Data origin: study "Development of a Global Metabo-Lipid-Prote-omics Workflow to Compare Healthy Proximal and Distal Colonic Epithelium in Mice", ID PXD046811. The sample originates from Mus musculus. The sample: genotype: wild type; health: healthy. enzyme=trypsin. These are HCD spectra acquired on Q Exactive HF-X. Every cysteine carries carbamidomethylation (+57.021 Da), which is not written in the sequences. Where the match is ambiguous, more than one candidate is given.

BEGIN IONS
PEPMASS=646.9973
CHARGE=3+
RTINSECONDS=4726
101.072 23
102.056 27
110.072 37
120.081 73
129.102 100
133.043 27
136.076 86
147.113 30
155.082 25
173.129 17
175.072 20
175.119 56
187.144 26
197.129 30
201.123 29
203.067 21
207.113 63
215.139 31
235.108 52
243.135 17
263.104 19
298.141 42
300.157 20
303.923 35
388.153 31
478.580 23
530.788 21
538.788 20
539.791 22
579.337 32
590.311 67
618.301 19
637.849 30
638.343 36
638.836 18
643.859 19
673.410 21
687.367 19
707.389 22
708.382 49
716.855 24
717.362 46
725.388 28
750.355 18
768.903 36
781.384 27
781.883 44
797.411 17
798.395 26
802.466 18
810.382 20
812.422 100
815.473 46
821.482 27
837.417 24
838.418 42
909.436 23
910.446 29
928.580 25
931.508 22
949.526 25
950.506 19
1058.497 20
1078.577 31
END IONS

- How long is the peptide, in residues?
  Residue count: 17.

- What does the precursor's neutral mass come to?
  Neutral mass: 1937.970 Da; formula: (m/z − 1.00728) × 3.

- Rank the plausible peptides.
  DSISSYETQIAALKQER
Estimated confidence: confident

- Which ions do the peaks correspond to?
  101.07: Q immonium, 102.06: E immonium, 136.08: Y immonium, 175.07: a2+, 175.12: y1+, 203.07: b2+, 298.14: b3-H2O+, 579.34: y10++, 643.86: y11++, 673.41: y5+, 725.39: y12++, 768.90: y13++, 812.42: y14++, 815.47: y7+